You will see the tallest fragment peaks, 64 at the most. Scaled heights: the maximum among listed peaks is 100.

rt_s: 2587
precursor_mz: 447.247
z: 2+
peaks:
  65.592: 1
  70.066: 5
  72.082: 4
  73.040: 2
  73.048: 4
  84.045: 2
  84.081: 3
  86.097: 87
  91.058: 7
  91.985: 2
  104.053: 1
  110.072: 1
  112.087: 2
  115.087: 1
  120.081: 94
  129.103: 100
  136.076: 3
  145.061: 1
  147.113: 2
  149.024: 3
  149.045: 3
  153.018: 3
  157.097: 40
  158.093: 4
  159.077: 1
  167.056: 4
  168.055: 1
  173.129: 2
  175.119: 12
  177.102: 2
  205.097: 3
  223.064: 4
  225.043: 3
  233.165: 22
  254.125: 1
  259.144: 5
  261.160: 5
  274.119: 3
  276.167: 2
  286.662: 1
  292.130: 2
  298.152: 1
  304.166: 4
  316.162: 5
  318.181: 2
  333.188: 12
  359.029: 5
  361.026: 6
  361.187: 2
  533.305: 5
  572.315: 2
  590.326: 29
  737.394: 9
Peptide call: (carb)-LFGSIGTR
Estimated confidence: good, 90%
Modified residues: carbamylation on the N-terminus
Matched intensity: 80%
Bond coverage: 6 of 7
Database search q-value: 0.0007
Protein match: Large ribosomal subunit protein bL9 (rplI, A0A191W131)
Protein's organism: Vibrio anguillarum
Measured neutral mass: 892.479 Da
Order not fixed by the main ion series: S4-I5
Labelled peaks: [(86.10, "imm(L/I)"), (112.09, "imm(R-17)"), (120.08, "imm(F)"), (129.10, "a1"), (145.06, "internal GS"), (157.10, "b1"), (158.09, "y1-17"), (159.08, "internal GT"), (175.12, "y1"), (177.10, "internal FG-28"), (205.10, "internal FG"), (274.12, "internal FGS-18"), (276.17, "y2"), (286.66, "y6-18(2+)"), (292.13, "internal FGS"), (304.17, "b2"), (316.16, "y3-17"), (333.19, "y3"), (361.19, "b3"), (533.31, "y5"), (572.32, "y6-18"), (590.33, "y6"), (737.39, "y7")]

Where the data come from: The sample derives from Vibrio anguillarum. Protein cleavage by trypsin. Acquisition: HCD on Q Exactive.